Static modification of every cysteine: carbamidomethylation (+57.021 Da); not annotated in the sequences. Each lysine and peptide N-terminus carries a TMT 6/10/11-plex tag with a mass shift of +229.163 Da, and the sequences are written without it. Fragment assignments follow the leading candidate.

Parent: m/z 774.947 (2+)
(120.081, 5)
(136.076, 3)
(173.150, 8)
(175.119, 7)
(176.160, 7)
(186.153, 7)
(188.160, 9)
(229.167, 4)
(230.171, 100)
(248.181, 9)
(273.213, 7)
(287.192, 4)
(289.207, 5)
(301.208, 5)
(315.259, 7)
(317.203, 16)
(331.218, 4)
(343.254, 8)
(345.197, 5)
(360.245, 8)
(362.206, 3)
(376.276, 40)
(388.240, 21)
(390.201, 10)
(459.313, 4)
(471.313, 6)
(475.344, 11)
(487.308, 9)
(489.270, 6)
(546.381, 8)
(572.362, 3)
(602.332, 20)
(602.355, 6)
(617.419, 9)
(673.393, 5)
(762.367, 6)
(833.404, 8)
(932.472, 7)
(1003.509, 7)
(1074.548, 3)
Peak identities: y1 at 376.276, y2 at 475.344, y3 at 546.381, y4 at 617.419, b1 at 317.203, b2 at 388.240, b3 at 487.308, b4 at 602.332, b5 at 762.367, b6 at 833.404, b7 at 932.472, b8 at 1003.509, b9 at 1074.548, a1 at 289.207, a2 at 360.245, a3 at 459.313, intact tag at 230.171
Proposed sequence: SAVDCAVAAVK
Certainty: 0.99
Could also be: none
PTMs: only the fixed ones; Matched intensity: 67%; Observed mass: 1547.879 Da; Residues the ladder does not order: none

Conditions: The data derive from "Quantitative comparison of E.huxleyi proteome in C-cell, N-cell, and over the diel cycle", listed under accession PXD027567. Organism: Emiliania huxleyi. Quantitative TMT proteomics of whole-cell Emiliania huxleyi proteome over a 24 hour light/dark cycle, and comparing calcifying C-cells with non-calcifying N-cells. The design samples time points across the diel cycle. Digestion protease: trypsin. MS/MS on Q Exactive HF, fragmentation by HCD.